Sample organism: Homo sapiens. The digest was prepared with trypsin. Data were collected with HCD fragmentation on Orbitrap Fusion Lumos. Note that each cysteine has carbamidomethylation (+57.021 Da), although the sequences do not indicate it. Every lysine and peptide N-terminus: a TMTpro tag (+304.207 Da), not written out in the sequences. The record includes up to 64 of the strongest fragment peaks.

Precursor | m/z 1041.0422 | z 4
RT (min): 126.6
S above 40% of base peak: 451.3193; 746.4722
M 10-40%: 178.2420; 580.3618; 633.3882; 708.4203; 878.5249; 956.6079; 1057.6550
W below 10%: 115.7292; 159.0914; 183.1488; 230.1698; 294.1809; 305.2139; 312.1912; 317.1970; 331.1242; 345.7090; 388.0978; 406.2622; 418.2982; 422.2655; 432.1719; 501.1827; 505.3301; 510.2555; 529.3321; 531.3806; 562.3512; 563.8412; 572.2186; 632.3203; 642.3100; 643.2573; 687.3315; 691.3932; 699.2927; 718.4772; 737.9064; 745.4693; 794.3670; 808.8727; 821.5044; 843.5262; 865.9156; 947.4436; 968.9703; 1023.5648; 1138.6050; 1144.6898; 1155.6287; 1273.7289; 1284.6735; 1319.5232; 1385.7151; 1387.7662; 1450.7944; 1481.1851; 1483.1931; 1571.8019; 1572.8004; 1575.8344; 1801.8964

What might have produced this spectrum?
- TVQIPITSENSTVGLSNTDVASAWTENYGLQEK, 0.99

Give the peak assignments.
451.3193 (y1) | 580.3618 (y2) | 708.4203 (y3) | 821.5044 (y4) | 878.5249 (y5) | 1155.6287 (y7) | 1284.6735 (y8) | 1385.7151 (y9) | 1571.8019 (y10) | 406.2622 (b1) | 505.3301 (b2) | 633.3882 (b3) | 746.4722 (b4) | 843.5262 (b5) | 956.6079 (b6) | 1057.6550 (b7) | 1144.6898 (b8) | 1273.7289 (b9) | 1387.7662 (b10) | 562.3512 (y2-H2O) | 691.3932 (y3-NH3) | 345.7090 (y3-H2O^2+) | 1138.6050 (y7-NH3) | 718.4772 (a4) | 294.1809 (internal PIT-H2O) | 312.1912 (internal PIT) | 331.1242 (internal SEN) | 432.1719 (internal TSEN) | 642.3100 (internal PITSEN) | 159.0914 (imm(W)) | 305.2139 (cleaved tag) | 1572.8004 (y10 iso1)

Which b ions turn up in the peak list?
b1, b2, b3, b4, b5, b6, b7, b8, b9 and b10.

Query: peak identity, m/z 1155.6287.
m/z 1155.6287, ion y7, the last 7 residues (NYGLQEK), charge 1+.

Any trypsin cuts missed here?
No missed sites.

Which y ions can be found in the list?
y1, y2, y3, y4, y5, y7, y8, y9 and y10.